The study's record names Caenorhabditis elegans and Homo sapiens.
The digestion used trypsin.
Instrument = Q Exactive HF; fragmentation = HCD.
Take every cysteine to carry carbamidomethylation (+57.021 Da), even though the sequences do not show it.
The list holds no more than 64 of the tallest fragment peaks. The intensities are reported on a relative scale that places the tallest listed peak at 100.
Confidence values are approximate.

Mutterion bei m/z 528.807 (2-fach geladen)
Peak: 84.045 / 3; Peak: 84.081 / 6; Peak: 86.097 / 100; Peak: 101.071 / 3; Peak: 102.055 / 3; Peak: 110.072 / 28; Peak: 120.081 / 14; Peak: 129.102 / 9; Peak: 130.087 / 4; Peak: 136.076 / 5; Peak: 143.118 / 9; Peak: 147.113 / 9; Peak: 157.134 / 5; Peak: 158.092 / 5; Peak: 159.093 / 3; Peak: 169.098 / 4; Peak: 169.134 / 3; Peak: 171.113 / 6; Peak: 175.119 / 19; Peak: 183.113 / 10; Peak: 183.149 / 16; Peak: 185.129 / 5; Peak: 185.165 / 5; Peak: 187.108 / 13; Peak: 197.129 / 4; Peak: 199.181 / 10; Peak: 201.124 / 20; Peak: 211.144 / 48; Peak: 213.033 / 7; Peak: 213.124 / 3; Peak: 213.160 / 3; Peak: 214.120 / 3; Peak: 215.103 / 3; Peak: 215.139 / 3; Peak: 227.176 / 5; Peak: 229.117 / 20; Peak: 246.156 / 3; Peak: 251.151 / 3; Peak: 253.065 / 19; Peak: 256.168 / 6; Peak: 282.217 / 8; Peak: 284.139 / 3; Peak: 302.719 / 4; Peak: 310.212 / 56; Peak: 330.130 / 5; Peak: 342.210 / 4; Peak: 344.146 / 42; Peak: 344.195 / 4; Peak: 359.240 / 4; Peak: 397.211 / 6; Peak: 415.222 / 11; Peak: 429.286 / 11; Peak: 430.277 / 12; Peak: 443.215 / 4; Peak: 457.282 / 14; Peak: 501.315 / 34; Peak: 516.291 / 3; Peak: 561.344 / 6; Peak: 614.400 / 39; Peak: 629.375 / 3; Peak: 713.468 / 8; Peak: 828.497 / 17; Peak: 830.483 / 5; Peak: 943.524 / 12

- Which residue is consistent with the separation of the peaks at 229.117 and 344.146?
  Gap of 115.029 observed, consistent with residue mass 115.027 for aspartate (D).

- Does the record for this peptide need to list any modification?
  No, none to report.

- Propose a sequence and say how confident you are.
  LDDVIAALAR (99%)

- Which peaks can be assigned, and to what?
  - 86.097: imm L/I
- 157.134: IA-CO internal
- 158.092: y1-NH3
- 175.119: y1
- 185.129: IA internal
- 185.165: VI-CO internal
- 187.108: DV-CO internal
- 201.124: a2
- 213.160: VI internal
- 215.103: DV internal
- 229.117: b2
- 246.156: y2
- 256.168: IAA internal
- 330.130: DDV internal
- 342.210: y3-NH3
- 344.146: b3
- 359.240: y3
- 415.222: a4
- 430.277: y4
- 443.215: b4
- 501.315: y5
- 614.400: y6
- 713.468: y7
- 828.497: y8
- 943.524: y9

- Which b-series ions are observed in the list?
  b2, b3 and b4.

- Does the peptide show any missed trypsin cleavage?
  None were missed.

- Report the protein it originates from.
  FHA domain-containing protein (edc-4, A0A8S4QCB9, Caenorhabditis elegans), residues 530 to 539.